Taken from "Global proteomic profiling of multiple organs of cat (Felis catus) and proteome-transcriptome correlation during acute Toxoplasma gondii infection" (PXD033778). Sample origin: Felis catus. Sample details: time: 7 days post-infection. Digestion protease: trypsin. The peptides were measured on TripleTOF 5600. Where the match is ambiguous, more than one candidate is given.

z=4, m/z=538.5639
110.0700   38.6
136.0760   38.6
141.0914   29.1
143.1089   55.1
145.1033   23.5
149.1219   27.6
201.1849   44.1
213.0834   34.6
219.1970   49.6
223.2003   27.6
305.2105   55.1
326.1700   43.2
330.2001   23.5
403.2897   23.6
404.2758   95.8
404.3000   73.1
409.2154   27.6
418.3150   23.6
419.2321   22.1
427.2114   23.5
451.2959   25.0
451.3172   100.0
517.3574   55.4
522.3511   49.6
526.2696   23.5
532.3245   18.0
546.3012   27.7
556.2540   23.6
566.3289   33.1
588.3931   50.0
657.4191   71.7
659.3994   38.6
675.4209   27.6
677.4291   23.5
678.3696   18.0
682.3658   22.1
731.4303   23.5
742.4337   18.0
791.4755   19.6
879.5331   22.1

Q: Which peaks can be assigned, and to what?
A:
451.3172 → y1
404.2758 → b1
657.4191 → b4-H2O
517.3574 → b2
305.2105 → intact tag
588.3931 → b3
522.3511 → y2
110.0700 → imm. H
659.3994 → y3
675.4209 → b4
330.2001 → y3++
427.2114 → int PDLT
682.3658 → y9++

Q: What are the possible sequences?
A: (itraq8)-VIASLPDLTFMHAK(itraq8), 99%

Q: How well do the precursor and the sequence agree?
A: Computed m/z 538.5669, giving -5.5 ppm error.

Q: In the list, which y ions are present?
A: y1, y2, y3 and y9.